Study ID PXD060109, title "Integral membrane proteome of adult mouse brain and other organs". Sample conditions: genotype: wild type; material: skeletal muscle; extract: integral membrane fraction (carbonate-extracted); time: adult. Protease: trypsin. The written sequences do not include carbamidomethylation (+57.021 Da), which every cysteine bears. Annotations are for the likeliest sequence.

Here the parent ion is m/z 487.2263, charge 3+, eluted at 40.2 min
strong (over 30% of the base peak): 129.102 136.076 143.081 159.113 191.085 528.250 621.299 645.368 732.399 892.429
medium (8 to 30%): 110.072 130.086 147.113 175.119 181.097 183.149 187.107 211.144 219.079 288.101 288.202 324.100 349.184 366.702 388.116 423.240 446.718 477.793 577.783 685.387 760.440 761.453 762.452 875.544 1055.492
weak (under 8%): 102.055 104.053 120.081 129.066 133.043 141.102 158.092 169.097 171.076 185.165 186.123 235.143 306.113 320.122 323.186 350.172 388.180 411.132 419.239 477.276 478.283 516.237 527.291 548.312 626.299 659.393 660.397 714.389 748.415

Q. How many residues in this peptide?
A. 13 residues in total.

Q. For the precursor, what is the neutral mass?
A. 1458.657 Da, where the mass equals 3 times (m/z − 1.00728).

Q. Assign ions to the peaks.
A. immonium M at 104.053; immonium C(cam) at 133.043; immonium Y at 136.076; PA-CO internal at 141.102; y1-NH3 at 158.092; SV-CO internal at 159.113; PA internal at 169.097; y1 at 175.119; SV internal at 187.107; a2 at 191.085; b2 at 219.079; b3-H2O at 288.101; b3 at 306.113; y6^2 at 323.186; YC internal at 324.100; y3 at 349.184; SVY internal at 350.172; y7^2 at 366.702; YCS internal at 411.132; y8^2 at 446.718; y4 at 477.276; y9^2 at 528.250; y5 at 548.312; y10^2 at 577.783; y11^2 at 621.299; y6 at 645.368; y7-H2O at 714.389; y7 at 732.399; y8 at 892.429; y9 at 1055.492

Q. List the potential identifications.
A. SMSVYCSPAKSSR (confidence 99%)

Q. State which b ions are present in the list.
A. b2 and b3.

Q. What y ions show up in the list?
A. y1, y3, y4, y5, y6, y7, y8, y9, y10 and y11.

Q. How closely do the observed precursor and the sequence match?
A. Calc. m/z 487.2271, error -1.7 ppm.